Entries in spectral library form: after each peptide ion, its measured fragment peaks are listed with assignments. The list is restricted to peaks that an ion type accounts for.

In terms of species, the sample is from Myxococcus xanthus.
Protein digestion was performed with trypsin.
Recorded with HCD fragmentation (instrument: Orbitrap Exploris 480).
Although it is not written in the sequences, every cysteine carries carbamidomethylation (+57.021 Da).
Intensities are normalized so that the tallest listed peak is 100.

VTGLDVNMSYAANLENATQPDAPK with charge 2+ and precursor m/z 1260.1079
286.140: 4 <int. GLD>
315.203: 15 <y3>
329.146: 3 <int. DVN>
343.234: 6 <a4>
371.229: 3 <b4>
387.187: 10 <int. TGLD>
430.231: 3 <y4>
458.261: 5 <a5>
468.246: 10 <b5-H2O>
486.257: 23 <b5>
509.274: 4 <y5-H2O>
527.283: 100 <y5>
557.331: 6 <a6>
567.316: 6 <b6-H2O>
585.327: 10 <b6>
637.329: 3 <y6-H2O>
638.320: 6 <y6-NH3>
655.342: 11 <y6>
682.344: 7 <b7-NH3>
699.367: 9 <b7>
756.389: 14 <y7>
813.384: 4 <b8-NH3>
827.427: 9 <y8>
830.407: 13 <b8>
899.426: 5 <b9-H2O>
917.441: 5 <b9>
941.468: 16 <y9>
1062.491: 5 <b10-H2O>
1070.512: 21 <y10>
1080.499: 6 <b10>
1151.542: 6 <b11>
1183.594: 14 <y11>
1222.573: 4 <b12>
1251.607: 4 <parent-NH3++>
1297.638: 28 <y12>
1351.654: 3 <y13-NH3>
1368.677: 37 <y13>
1422.691: 4 <y14-NH3>
1439.714: 40 <y14>
1449.707: 5 <b14>
1602.777: 24 <y15>
1672.772: 4 <y16-NH3>
1689.818: 38 <y16>
1820.853: 16 <y17>
1917.855: 4 <y18-NH3>
1975.892: 3 <b19-NH3>
1992.934: 4 <b19>
Match confidence: secure

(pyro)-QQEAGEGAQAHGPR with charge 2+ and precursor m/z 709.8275
272.171: 15 <y2>
329.195: 48 <y3>
369.140: 65 <b3>
440.178: 24 <b4>
466.251: 34 <y4>
490.241: 24 <y10++>
497.199: 30 <b5>
525.760: 30 <y11++>
537.290: 36 <y5>
590.272: 15 <y12++>
648.311: 100 <y6-NH3>
665.345: 20 <y6>
776.383: 18 <y8-NH3>
793.403: 80 <y8>
905.419: 20 <y9-NH3>
979.478: 47 <y10>
1050.510: 18 <y11>
Match confidence: probable

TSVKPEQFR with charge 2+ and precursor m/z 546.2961
258.108: 1 <int. EQ>
270.145: 11 <b3-H2O>
288.155: 1 <b3>
305.162: 1 <y2-NH3>
338.674: 3 <y5++>
355.159: 1 <int. PEQ>
394.208: 2 <y6-NH3++>
402.721: 15 <y6++>
450.247: 3 <y3>
452.257: 4 <y7++>
495.772: 6 <y8++>
537.286: 8 <parent-H2O++>
579.290: 3 <y4>
658.335: 1 <y5-H2O>
659.318: 2 <y5-NH3>
676.341: 100 <y5>
770.411: 1 <b7>
804.436: 21 <y6>
903.506: 8 <y7>
990.535: 1 <y8>
Match confidence: secure

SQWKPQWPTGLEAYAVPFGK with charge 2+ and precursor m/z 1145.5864
351.202: 6 <y3>
402.176: 23 <b3>
412.196: 3 <int. PQW>
430.245: 6 <y4-H2O>
448.255: 100 <y4>
530.271: 4 <b4>
547.326: 9 <y5>
618.358: 4 <y6>
755.386: 7 <b6>
781.419: 3 <y7>
941.463: 14 <b7>
981.508: 3 <y9>
1137.070: 5 <parent-NH3++>
1349.701: 16 <y13>
1350.716: 25 <y13 isotope>
1421.691: 3 <b12-NH3>
1743.869: 4 <b15>
1842.937: 11 <b16>
Match confidence: secure

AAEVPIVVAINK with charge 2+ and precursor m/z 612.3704
261.156: 5 <y2>
272.124: 79 <b3>
300.155: 4 <int. AEV>
310.212: 8 <int. VPI>
343.199: 12 <a4>
371.192: 10 <b4>
374.240: 4 <y3>
409.281: 6 <int. VPIV>
427.279: 25 <y8++>
445.277: 9 <y4>
476.812: 2 <y9++>
480.318: 15 <int. PIVVA>
544.346: 8 <y5>
593.402: 9 <int. PIVVAI>
643.415: 11 <y6>
756.500: 4 <y7>
836.517: 3 <y8-NH3>
853.550: 100 <y8>
952.621: 6 <y9>
1081.658: 4 <y10>
Match confidence: secure